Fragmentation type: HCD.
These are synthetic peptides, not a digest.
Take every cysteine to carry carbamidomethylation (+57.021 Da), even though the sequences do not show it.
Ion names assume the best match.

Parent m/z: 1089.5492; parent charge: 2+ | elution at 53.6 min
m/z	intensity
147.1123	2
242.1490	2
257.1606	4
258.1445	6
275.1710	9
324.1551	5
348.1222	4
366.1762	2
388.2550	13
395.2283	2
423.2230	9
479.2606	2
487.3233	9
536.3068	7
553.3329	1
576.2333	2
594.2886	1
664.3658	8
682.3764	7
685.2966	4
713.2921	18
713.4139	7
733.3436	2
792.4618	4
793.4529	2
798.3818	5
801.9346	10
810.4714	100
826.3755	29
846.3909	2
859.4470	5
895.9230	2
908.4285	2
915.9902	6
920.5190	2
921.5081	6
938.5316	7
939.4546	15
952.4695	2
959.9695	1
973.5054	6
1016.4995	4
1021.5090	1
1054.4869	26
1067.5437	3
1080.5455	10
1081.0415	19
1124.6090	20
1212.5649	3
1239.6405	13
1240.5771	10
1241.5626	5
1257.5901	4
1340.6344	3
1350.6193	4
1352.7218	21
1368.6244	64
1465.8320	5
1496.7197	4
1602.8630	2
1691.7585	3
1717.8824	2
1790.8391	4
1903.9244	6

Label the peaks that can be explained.
ion	m/z
y1	147.1123
y2	275.1710
y3	388.2550
y4	487.3233
y6	713.4139
y7	810.4714
y8	938.5316
y9	1124.6090
y10	1239.6405
y11	1352.7218
y13	1602.8630
y13++	801.9346
y14	1717.8824
y14++	859.4470
y15++	915.9902
y16++	973.5054
b3	348.1222
b5	576.2333
b6	713.2921
b7	826.3755
b8	939.4546
b9	1054.4869
b10	1240.5771
b11	1368.6244
b12++	733.3436
b14	1691.7585
b14++	846.3909
b15	1790.8391
b15++	895.9230
b16	1903.9244
b16++	952.4695
b17++	1016.4995
y2-H2O	257.1606
y2-NH3	258.1445
y7-H2O	792.4618
y8-H2O	920.5190
y8-NH3	921.5081
b11-H2O	1350.6193
a6	685.2966
a7	798.3818
a10	1212.5649
a11	1340.6344
prec-H2O++	1080.5455
prec-NH3++	1081.0415
int IQ	242.1490
int PPE	324.1551
int IDH	366.1762
int PPEV	423.2230
int IDHI	479.2606
int PPEVI	536.3068
int PPEVIQ	664.3658

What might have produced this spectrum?
TMDIDHILDWQPPEVIQK 0.99